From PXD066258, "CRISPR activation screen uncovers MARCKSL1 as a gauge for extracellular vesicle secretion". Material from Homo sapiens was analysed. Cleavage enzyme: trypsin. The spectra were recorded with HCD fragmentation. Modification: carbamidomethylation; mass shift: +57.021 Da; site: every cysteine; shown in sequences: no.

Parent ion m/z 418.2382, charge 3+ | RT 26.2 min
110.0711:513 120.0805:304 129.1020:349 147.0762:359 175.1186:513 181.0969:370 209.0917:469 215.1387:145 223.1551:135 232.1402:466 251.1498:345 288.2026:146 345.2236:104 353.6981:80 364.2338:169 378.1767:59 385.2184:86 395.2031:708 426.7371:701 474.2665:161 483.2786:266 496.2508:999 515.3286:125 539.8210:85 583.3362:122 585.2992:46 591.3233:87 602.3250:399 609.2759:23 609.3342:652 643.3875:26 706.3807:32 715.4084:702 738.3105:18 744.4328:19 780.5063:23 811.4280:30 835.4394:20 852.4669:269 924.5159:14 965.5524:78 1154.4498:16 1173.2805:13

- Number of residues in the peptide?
  It has 11 residues.

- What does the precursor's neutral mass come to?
  Taking the proton mass 1.00728 off the m/z and then multiplying by 3 gives 1251.693 Da.

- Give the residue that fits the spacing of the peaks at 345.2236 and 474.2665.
  Here the gap is 129.0429, a match for glutamate (E) with its residue mass of 129.0426.

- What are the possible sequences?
  SSILHLQEAVR
Confidence: very strong, 99%

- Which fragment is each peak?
  110.0711 -> imm. H, 147.0762 -> a2, 175.1186 -> y1, 223.1551 -> internal LH-28, 251.1498 -> internal LH, 345.2236 -> y3, 364.2338 -> internal ILH, 426.7371 -> y7^2+, 474.2665 -> y4, 483.2786 -> y8^2+, 539.8210 -> y9^2+, 583.3362 -> y10^2+, 585.2992 -> y5-17, 602.3250 -> y5, 715.4084 -> y6, 835.4394 -> y7-17, 852.4669 -> y7, 965.5524 -> y8

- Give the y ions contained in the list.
  y1, y3, y4, y5, y6, y7, y8, y9 and y10.

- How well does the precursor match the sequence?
  The theoretical m/z is 418.2385, which gives an error of -0.6 ppm.

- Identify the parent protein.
  Bridge-like lipid transfer protein family member 2 (BLTP2, Q14667), residues 1812 to 1822.